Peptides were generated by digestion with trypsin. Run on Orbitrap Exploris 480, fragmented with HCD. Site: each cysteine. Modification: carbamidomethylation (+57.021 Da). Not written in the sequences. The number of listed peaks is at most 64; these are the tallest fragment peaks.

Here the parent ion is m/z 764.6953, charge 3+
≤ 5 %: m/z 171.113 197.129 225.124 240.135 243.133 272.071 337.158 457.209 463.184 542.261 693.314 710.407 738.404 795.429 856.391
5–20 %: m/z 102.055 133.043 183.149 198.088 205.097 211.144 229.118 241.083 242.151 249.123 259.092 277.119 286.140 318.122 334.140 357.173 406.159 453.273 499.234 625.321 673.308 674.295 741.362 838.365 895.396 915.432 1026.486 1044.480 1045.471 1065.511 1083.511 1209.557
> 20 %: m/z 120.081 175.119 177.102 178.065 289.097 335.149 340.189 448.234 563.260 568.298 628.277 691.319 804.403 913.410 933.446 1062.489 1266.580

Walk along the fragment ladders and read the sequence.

The 3+ precursor ion, m/z 764.6953, has neutral mass 2291.064 Da.

y series (read from the C-terminus; start 19.018, water plus a proton):
y1 175.119: +156.101 = R
y2 335.149: +160.030 = C(+57.02)
y3 448.234: +113.085 = L/I
y4 563.260: +115.026 = D
y5 691.319: +128.059 = Q
y6 804.403: +113.084 = L/I
y7 933.446: +129.043 = E
y8 1062.489: +129.043 = E
y9 1209.557: +147.068 = F
y10 1266.580: +57.023 = G
Last y -> MH+ (whole peptide): 1025.49 = a gap, not read here

Here is the b series, read from the N-terminus and starting from a proton (1.007):
b2 289.097: +288.090 = a gap consistent with C(+57.02) + Q
b4 499.234: +210.137 = a gap consistent with L/I + P
b5 628.277: +129.043 = E
b6 741.362: +113.085 = L/I
b7 856.391: +115.029 = D
b8 913.410: +57.019 = G
b9 1026.486: +113.076 = L/I
b10 1083.511: +57.025 = G

What the steps support is <288.090><210.137>ELDGLGFEELQDLCR; they leave the rest open. L = Leu or Ile.

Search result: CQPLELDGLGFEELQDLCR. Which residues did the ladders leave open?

C[+57.0215]Q weighs 288.089, for the gap of 288.090.
PL weighs 210.137, for the gap of 210.137.
Peptide mass: 2291.056 Da (calculated).

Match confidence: very high, 99%
Fragment annotation: [(102.055, "immonium E"), (120.081, "immonium F"), (133.043, "a1"), (171.113, "int. GL"), (175.119, "y1"), (177.102, "int. GF-CO"), (183.149, "int. PL-CO"), (205.097, "int. GF"), (211.144, "int. PL"), (225.124, "int. LE-H2O"), (229.118, "int. LD"), (241.083, "int. EE-H2O"), (242.151, "int. LQ"), (243.133, "int. LE"), (249.123, "int. FE-CO"), (259.092, "int. EE"), (272.071, "b2-NH3"), (277.119, "int. FE"), (286.140, "int. LDG"), (289.097, "b2"), (318.122, "y2-NH3"), (334.140, "int. GFE"), (335.149, "y2"), (337.158, "y5-H2O 2+"), (340.189, "int. PLE"), (406.159, "int. FEE"), (448.234, "y3"), (453.273, "int. PLEL"), (463.184, "int. GFEE"), (499.234, "b4"), (563.260, "y4"), (568.298, "int. PLELD"), (625.321, "int. PLELDG"), (628.277, "b5"), (673.308, "y5-H2O"), (674.295, "y5-NH3"), (691.319, "y5"), (741.362, "b6"), (804.403, "y6"), (856.391, "b7"), (895.396, "b8-H2O"), (913.410, "b8"), (915.432, "y7-H2O"), (933.446, "y7"), (1026.486, "b9"), (1044.480, "y8-H2O"), (1045.471, "y8-NH3"), (1062.489, "y8"), (1065.511, "b10-H2O"), (1083.511, "b10"), (1209.557, "y9"), (1266.580, "y10")]